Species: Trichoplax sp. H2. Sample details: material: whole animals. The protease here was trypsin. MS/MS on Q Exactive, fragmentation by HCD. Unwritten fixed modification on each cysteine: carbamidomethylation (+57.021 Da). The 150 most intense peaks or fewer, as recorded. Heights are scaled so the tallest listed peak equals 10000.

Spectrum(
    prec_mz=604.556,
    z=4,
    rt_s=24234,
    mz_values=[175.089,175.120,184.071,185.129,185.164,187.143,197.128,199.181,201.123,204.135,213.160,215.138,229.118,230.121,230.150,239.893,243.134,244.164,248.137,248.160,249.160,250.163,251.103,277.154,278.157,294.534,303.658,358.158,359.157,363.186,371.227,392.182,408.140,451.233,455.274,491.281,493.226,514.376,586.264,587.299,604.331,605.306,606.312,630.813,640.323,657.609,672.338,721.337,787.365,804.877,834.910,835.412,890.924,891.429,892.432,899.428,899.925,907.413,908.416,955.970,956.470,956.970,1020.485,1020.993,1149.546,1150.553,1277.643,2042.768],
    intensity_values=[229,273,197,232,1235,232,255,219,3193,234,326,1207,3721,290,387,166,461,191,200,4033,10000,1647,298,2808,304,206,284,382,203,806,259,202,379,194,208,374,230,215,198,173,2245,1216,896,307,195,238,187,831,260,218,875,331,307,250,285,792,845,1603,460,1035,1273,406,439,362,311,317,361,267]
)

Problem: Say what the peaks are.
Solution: 248.16 [y2], 363.19 [y3], 491.28 [y4], 303.66 [y5++], 721.34 [y6], 907.41 [y7], 1020.49 [y8], 1149.55 [y9], 1277.64 [y10], 834.91 [y13++], 899.43 [y14++], 955.97 [y15++], 277.15 [b2], 230.15 [y2-H2O], 630.81 [y10-NH3++], 890.92 [y14-NH3++], 249.16 [a2], 185.16 [int LV-CO], 201.12 [int VE-CO], 213.16 [int LV], 215.14 [int EL-CO], 229.12 [int VE], 243.13 [int EL], 358.16 [int LED], 359.16 [int DDK], 371.23 [int IKE], 392.18 [int DYI], 408.14 [int EDY], 230.12 [int VE isotope], 250.16 [a2 isotope], 278.16 [b2 isotope], 835.41 [y13++ isotope], 891.43 [y14-NH3++ isotope], 899.93 [y14++ isotope], 908.42 [y7 isotope], 956.47 [y15++ isotope], 956.97 [y15++ 2nd isotope], 1150.55 [y9 isotope]

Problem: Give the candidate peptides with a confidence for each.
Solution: YLVELEDYIKEIWDDKDTK 0.99

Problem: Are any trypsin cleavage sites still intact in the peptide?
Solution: 2 found, after K10 and K16.